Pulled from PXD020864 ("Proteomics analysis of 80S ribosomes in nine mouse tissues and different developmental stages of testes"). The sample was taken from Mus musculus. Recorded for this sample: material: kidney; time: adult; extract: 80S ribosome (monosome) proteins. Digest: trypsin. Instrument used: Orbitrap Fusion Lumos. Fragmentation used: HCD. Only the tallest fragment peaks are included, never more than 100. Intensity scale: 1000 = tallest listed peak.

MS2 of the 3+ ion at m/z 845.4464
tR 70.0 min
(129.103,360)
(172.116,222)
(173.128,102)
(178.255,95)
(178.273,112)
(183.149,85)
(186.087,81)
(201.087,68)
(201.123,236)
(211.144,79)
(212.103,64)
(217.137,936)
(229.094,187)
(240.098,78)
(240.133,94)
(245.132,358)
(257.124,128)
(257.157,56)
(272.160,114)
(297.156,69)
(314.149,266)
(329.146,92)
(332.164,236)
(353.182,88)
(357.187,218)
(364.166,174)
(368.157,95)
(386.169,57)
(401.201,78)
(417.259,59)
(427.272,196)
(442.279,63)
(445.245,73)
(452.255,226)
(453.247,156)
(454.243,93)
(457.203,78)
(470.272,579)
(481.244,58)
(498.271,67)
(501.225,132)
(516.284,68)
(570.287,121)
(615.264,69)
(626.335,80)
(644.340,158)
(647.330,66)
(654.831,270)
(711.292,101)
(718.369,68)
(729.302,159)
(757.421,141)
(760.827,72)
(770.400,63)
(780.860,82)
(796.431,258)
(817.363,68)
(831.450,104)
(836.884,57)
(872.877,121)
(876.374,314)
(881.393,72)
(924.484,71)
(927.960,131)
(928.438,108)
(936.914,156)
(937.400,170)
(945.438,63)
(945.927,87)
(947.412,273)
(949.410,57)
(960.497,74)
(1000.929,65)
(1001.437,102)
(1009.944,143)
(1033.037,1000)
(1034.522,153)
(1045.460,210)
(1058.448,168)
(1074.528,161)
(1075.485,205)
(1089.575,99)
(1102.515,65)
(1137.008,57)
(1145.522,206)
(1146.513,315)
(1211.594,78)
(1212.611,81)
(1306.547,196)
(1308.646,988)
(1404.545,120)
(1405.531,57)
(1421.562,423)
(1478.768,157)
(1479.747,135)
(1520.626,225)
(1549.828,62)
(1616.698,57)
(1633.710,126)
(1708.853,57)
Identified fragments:
647.330  y5
718.369  y6 +A
831.450  y7 +I
960.497  y8 +E
1074.528  y9 +N
1211.594  y10 +H
1308.646  y11 +P
654.831  y11^2+
1478.768  y13 +GL
927.960  y17^2+
1033.037  y19^2+ +PI
1089.575  y20^2+ +I
229.094  b2 +[Carbamyl]-GQ
357.187  b3 +K
470.272  b4 +I
452.255  b4-H2O
453.247  b4-NH3
442.279  a4
445.245  PIFS internal
516.284  PIFSA internal
Assignment: [Carbamyl]-GQKIPIFSAAGLPHNEIAAQIC[Carbamidomethyl]R (85%); alternatively GQK[Carbamyl]IPIFSAAGLPHNEIAAQIC[Carbamidomethyl]R (5%)
Positional isomers that this scan does not fully resolve.
Mods: carbamylation on the N-terminus and carbamidomethylation on C22 | Formula: C111H180N34O32S | Monoisotopic mass: 2533.3224 Da | Precursor error: -2.0 ppm | Cleavages seen: 12 of 22 | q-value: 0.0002 | Precursor neutral mass: 2533.317 Da | Residues whose order the peaks leave open: G1-Q2, P5-I6, F7-A10, G11-L12, A19-R23